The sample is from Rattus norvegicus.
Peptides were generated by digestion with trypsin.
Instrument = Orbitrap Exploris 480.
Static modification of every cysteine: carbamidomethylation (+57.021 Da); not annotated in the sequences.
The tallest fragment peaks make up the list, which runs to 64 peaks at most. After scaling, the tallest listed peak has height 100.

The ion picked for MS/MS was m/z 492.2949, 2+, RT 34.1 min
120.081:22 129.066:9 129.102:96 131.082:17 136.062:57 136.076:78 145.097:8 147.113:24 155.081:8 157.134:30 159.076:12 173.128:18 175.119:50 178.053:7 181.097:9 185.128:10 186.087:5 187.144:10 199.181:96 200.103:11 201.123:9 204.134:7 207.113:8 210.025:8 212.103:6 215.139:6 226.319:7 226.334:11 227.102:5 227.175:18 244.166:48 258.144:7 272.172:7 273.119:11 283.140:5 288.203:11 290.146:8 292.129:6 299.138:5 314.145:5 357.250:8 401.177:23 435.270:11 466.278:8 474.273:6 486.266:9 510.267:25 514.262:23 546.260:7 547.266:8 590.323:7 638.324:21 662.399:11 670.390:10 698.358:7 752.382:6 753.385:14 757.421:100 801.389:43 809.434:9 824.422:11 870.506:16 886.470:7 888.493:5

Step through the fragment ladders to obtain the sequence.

Precursor at m/z 492.2949 and 2+, hence neutral mass 982.575 Da.

With water plus a proton (19.018) as the starting point, the y ladder from the C-terminus reads:
y1 147.113: +128.095 = K
y2 244.166: +97.053 = P
y3 357.250: +113.084 = L/I
y? 670.390: +313.140 = an unresolved gap
y? 757.421: +87.031 = S
y? 870.506: +113.085 = L/I
From: last y ion; to: whole peptide (MH+); difference: 113.08 = L/I

That gives LLS(313.140 Da)LPK; these steps do not settle the rest. I and L are not distinguished.

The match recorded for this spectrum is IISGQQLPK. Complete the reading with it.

GQQ weighs 313.139, for the gap of 313.140.
Total: 982.581 Da calculated, 982.575 Da from the precursor.

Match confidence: 0.90
Explained peaks: 129.102 [y1-H2O+] | 147.113 [y1+] | 199.181 [a2+] | 227.175 [b2+] | 244.166 [y2+] | 258.144 [int ISG] | 273.119 [int SGQ] | 314.145 [int GQQ] | 357.250 [y3+] | 401.177 [int SGQQ] | 670.390 [y6+] | 757.421 [y7+] | 870.506 [y8+]